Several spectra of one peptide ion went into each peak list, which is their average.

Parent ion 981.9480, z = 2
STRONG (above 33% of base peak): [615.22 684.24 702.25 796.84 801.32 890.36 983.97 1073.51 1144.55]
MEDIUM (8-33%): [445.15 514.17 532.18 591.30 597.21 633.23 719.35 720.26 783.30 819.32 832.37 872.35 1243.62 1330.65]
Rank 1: [Acetyl]-GDETSTSVAPQEQESTVR
Estimated confidence: 90%
Lower-ranked matches: n/a
Modified residues: acetylation on the N-terminus
Formula: C78H127N23O36
Calculated monoisotopic mass: 1961.8814 Da
Order taken from the database: G1-T4, P10-E12, E14-R18
Annotated peaks: y5 (591.30), y6 (719.35), y9 (1073.51), y10 (1144.55), y11 (1243.62), y12 (1330.65), b4 (445.15), b5 (532.18), b6 (633.23), b7 (720.26), b8 (819.32), b9 (890.36), b5-H2O (514.17), b6-H2O (615.22), b7-H2O (702.25), b8-H2O (801.32), b9-H2O (872.35)

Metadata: In terms of species, the sample is from Zea mays. The experiment used CID for fragmentation.